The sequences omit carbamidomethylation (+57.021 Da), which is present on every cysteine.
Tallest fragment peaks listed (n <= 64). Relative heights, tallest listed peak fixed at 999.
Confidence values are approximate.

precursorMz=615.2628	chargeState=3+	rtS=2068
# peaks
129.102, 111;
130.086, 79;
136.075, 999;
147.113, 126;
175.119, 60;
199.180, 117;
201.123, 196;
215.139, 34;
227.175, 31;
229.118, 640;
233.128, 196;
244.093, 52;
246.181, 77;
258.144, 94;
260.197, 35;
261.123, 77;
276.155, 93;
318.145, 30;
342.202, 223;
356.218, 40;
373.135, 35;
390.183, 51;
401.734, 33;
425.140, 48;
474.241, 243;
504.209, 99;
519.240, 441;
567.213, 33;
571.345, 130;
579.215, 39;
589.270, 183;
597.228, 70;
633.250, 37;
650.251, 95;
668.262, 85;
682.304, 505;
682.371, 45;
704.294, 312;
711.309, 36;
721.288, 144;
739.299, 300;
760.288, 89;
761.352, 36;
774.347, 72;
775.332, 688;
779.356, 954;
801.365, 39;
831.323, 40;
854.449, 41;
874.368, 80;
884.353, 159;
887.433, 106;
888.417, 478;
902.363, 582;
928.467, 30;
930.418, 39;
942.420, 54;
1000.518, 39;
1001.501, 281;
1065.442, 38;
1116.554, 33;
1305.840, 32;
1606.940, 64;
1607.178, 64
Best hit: AAN(+0.98)GHDTAYYPYGGEEK 90%
Mods: deamidation on N3; Elemental formula: C81H110N20O30; Bonds covered: 9 of 16; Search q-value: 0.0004; Residues whose order the peaks leave open: A1-D6, G13-E15
Ion assignments: 136.075 (Y immonium), 779.356 (y7), 902.363 (b9), 682.304 (y6), 519.240 (y5), 739.299 (b8), 233.128 (int YP-CO), 884.353 (b9-H2O), 721.288 (b8-H2O), 147.113 (y1), 129.102 (y1-H2O), 504.209 (int PYGGE), 650.251 (b7-H2O), 258.144 (y2-H2O), 276.155 (y2), 668.262 (b7), 874.368 (a9), 130.086 (y1-NH3), 261.123 (int YP), 942.420 (y8), 244.093 (int AN(+0.98)G), 390.183 (y7²⁺), 425.140 (int N(+0.98)GHD), 633.250 (int PYGGEE), 711.309 (a8), 761.352 (y7-H2O), 373.135 (int GGEE), 567.213 (b6), 318.145 (int PYG)

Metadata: The sample was sourced from Schistosoma mansoni. The sample: material: esophageal fragment of adult worm; time: adult, 45 days after mouse infection. Enzyme used for proteolysis: trypsin. Data acquired on Q Exactive HF.